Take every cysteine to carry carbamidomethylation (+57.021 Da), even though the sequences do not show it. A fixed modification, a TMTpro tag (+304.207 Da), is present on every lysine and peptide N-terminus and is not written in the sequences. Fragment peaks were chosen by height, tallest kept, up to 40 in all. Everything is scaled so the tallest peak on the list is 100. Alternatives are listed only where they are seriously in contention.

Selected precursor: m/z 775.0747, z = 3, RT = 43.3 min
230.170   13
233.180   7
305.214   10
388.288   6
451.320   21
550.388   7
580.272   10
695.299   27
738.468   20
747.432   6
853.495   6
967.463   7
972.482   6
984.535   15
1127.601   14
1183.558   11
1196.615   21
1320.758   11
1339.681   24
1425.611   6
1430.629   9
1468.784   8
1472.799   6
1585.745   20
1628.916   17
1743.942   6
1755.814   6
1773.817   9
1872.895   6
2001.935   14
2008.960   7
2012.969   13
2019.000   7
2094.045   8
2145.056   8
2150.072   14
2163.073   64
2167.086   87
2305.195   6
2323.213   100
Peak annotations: 2323.213 = parent, 695.299 = b3, 1339.681 = b6, 451.320 = y1, 1196.615 = y8, 738.468 = y4, 1585.745 = b8, 1628.916 = y9, 984.535 = y6, 1127.601 = b4, 580.272 = b2, 305.214 = intact tag, 1773.817 = b10, 550.388 = y2, 1872.895 = b11, 853.495 = y5, 1743.942 = y10, 1755.814 = b10-H2O
First choice: CDDKPDMDSTVK
How sure: 99%
Backbone bonds with an ion: 8 of 11; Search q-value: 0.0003; Neutral mass: 2322.202 Da

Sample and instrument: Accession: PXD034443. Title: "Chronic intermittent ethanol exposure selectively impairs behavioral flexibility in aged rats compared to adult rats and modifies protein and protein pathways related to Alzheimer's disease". Source species: Rattus norvegicus. The sample: material: hippocampus; time: young adult (8 weeks old at start); tmt mix: ethanol gavage and water gavage rats; fraction: 20. The protease used was trypsin. Run on Q Exactive HF.